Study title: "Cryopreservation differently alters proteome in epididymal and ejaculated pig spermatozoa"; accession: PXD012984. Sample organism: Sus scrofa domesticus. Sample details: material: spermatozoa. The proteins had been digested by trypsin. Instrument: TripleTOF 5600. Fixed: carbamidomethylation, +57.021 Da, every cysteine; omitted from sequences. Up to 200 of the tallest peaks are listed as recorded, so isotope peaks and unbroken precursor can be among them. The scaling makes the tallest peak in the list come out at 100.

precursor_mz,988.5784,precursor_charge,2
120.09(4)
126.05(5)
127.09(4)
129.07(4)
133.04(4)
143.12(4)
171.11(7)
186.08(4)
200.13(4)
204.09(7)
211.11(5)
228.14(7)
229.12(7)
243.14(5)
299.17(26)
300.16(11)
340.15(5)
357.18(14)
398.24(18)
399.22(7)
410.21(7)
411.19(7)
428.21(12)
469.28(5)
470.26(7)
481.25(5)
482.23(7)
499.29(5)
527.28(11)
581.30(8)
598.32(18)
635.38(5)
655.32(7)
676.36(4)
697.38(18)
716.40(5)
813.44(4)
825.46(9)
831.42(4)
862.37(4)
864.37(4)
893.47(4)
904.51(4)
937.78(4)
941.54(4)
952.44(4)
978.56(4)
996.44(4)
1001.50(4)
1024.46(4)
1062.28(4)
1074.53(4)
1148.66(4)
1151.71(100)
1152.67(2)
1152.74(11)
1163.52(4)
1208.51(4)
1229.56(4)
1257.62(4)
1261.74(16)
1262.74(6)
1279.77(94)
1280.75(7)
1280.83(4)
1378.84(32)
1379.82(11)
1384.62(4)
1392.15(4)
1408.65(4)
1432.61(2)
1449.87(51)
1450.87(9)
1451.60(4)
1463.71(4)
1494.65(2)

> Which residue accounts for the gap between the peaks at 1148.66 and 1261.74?
The gap equals 113.08 and corresponds to leucine or isoleucine (L/I), which has a residue mass of 113.08.

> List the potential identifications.
AVQVEAVQPLLLENLALR
How sure: firm, 99%

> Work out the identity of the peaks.
171.11 b2
211.11 internal VE-H2O
228.14 internal VQ
229.12 internal VE
299.17 b3
357.18 internal QVE
398.24 b4
399.22 internal VEAV
428.21 internal QVEA
470.26 internal LLEN
527.28 b5
581.30 b6-NH3
598.32 b6
697.38 b7
1148.66 b11
1151.71 y10
1261.74 b12
1262.74 b12 isotope
1279.77 y11
1378.84 y12
1449.87 y13
1450.87 y13 isotope

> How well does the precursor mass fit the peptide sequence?
Calculation gives m/z 988.5806, hence an error of -2.2 ppm.